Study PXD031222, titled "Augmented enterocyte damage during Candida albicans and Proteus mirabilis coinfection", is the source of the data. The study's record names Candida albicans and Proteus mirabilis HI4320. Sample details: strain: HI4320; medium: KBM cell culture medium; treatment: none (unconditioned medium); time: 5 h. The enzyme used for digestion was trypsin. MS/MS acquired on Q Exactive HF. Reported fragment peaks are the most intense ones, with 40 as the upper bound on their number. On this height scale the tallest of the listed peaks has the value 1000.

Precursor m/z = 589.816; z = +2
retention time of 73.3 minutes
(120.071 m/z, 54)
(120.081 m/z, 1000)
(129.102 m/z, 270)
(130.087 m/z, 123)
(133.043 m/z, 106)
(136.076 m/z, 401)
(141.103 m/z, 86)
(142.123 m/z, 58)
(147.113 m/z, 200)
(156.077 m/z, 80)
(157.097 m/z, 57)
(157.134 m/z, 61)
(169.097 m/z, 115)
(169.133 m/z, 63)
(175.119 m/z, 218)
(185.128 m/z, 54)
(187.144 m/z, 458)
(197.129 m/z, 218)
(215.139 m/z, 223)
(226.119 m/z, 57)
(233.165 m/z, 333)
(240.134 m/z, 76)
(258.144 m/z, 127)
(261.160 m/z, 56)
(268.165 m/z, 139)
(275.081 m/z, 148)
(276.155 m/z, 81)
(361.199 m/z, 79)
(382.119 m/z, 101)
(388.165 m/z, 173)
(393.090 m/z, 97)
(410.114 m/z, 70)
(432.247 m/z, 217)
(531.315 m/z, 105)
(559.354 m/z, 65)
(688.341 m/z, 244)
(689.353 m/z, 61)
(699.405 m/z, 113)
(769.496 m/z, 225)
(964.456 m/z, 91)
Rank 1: FLC[Carbamidomethyl]NLVGVEK
Estimated confidence: very strong, 99%
Mods: carbamidomethylation on C3
Calculated monoisotopic mass: 1177.6165 Da
Assigned peaks: {"120.08": "immonium F", "233.17": "a2", "129.10": "y1-H2O", "432.25": "y4", "147.11": "y1", "388.17": "LC[Carbamidomethyl]N internal", "258.14": "y2-H2O", "130.09": "y1-NH3", "133.04": "immonium C(cam)", "531.32": "y5", "276.16": "y2", "261.16": "b2"}